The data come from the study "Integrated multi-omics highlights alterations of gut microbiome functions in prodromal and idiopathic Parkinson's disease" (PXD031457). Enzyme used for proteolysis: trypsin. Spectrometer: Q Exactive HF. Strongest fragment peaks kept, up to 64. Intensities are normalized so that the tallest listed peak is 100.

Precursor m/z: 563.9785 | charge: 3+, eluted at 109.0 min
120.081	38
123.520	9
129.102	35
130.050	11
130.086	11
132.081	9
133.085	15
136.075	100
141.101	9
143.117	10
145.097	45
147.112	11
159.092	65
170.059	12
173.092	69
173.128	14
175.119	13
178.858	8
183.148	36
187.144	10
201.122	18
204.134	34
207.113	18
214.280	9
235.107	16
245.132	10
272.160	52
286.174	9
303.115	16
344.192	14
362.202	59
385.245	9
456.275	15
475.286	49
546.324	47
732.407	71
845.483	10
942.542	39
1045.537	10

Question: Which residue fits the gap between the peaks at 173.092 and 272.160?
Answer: The difference is 99.068, which corresponds to valine (V), residue mass 99.068.

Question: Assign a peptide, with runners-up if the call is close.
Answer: TAVIAYEPIWAIGTGK (0.99)

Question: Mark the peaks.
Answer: 129.10 y1-H2O | 130.09 y1-NH3 | 136.08 Y immonium | 145.10 a2 | 147.11 y1 | 159.09 W immonium | 173.09 b2 | 204.13 y2 | 207.11 int AY-CO | 235.11 int AY | 272.16 b3 | 344.19 y4-H2O | 362.20 y4 | 385.25 b4 | 475.29 y5 | 546.32 y6 | 732.41 y7 | 845.48 y8 | 942.54 y9

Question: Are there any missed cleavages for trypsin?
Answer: No, none.

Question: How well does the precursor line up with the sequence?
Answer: Calc. m/z 563.9785, error -0.1 ppm.